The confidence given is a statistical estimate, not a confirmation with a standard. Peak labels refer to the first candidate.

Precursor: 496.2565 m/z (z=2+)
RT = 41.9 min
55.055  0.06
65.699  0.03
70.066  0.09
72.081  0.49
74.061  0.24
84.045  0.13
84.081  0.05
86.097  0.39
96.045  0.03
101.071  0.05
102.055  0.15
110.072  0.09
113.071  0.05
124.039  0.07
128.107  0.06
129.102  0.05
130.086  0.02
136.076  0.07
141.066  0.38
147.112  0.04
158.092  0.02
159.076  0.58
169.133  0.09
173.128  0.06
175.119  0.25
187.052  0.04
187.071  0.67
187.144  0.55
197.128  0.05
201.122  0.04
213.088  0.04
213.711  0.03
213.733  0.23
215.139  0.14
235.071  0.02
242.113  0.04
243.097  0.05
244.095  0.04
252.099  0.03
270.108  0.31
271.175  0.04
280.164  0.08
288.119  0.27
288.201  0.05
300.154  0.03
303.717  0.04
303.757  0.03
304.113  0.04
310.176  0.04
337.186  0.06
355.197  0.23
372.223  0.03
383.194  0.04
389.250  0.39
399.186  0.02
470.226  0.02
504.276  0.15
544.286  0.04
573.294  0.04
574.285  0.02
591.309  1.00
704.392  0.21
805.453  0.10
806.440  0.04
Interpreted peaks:
175.119  y1
288.201  y2
389.250  y3
504.276  y4
591.309  y5
704.392  y6
187.071  b2
288.119  b3
158.092  y1-17
271.175  y2-17
372.223  y3-17
573.294  y5-18
574.285  y5-17
270.108  b3-18
383.194  b4-18
470.226  b5-18
159.076  a2
173.128  int(LS-28)
187.144  int(TL-28)
197.128  int(TL-18)
201.122  int(LS)
215.139  int(TL)
304.113  int(SDT)
74.061  Imm-T
84.045  Imm-E-18
86.097  Imm-L/I
102.055  Imm-E
Peptide call: GETLSDTLR (0.99)
Mods: none
Elemental formula: C40H70N12O17
Calculated monoisotopic mass: 990.4982 Da
Explained intensity: 66%
Bonds covered: 7 of 8
From protein: Aspartate carbamoyltransferase (pyrB, A0ABN9YWI0)
Residues: 82-90
Observed mass: 990.498 Da
Order taken from the database: G1-E2

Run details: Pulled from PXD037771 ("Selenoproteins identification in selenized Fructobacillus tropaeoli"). The biological material was derived from Fructobacillus tropaeoli. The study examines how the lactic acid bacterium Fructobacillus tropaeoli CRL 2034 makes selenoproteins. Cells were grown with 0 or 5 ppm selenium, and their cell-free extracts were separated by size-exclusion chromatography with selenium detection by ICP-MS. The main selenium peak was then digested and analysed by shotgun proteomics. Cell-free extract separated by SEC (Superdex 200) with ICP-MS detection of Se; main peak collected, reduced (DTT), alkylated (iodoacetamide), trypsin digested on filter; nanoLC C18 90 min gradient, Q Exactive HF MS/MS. Sample conditions: strain: CRL 2034; material: cell-free extract; medium: MRSf; time: 24 h growth; extract: size-exclusion chromatography selenium peak fraction, trypsin digest. enzyme=trypsin. The measurements used Q Exactive HF as the mass spectrometer and HCD for fragmentation.